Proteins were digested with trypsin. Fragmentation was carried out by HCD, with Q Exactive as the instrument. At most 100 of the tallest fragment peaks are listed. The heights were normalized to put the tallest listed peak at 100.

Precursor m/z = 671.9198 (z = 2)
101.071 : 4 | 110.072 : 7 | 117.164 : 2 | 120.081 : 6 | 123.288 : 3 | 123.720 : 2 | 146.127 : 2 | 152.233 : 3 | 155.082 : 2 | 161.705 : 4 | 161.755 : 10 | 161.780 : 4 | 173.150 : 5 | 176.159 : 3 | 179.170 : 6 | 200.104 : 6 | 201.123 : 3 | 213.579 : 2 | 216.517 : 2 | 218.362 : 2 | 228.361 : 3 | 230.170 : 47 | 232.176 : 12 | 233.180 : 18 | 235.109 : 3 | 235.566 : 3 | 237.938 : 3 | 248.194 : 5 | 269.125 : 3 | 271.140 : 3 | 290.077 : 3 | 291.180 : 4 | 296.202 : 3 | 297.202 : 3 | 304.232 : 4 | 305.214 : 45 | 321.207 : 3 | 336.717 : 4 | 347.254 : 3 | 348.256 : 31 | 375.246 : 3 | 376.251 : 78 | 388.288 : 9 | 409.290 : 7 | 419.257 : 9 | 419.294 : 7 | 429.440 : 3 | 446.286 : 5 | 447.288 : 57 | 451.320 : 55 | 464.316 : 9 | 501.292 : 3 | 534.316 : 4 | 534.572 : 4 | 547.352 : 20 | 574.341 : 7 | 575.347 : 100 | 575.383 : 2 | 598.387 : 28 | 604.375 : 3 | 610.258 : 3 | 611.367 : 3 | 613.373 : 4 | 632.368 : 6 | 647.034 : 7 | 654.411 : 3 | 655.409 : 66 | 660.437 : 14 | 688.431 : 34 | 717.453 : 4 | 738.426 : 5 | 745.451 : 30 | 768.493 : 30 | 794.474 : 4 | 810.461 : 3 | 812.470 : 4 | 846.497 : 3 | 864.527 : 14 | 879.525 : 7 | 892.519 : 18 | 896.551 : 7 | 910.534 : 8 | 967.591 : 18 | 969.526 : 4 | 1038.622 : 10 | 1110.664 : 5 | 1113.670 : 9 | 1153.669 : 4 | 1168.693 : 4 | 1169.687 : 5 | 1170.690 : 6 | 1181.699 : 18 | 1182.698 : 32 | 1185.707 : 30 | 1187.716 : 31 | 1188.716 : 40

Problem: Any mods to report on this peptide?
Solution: Yes. To report: a TMTpro tag on the N-terminus and a TMTpro tag on K7.

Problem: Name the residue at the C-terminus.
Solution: K, that is, lysine.

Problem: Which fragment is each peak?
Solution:
ion	m/z
y1	451.320
y2	598.387
y3	655.409
y4	768.493
y5	896.551
y6	967.591
b1	376.251
b2	447.288
b3	575.347
b4	688.431
b5	745.451
b6	892.519
y5-NH3	879.525
a1	348.256
a2	419.294
a3	547.352
a4	660.437
a5	717.453
a6	864.527
internal AQ	200.104
imm. Q	101.071
imm. F	120.081
intact tag	305.214

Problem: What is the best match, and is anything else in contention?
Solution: [TMTpro]-AAQLGFK[TMTpro], probability 0.99

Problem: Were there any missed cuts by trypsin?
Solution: No site was missed.

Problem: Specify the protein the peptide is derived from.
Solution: Dihydrolipoyl dehydrogenase, mitochondrial (DLD, P09622), residues 60 to 66.

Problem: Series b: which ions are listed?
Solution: b1, b2, b3, b4, b5 and b6.

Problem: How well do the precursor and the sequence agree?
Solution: The calculated m/z is 671.9206, so the error is -1.1 ppm.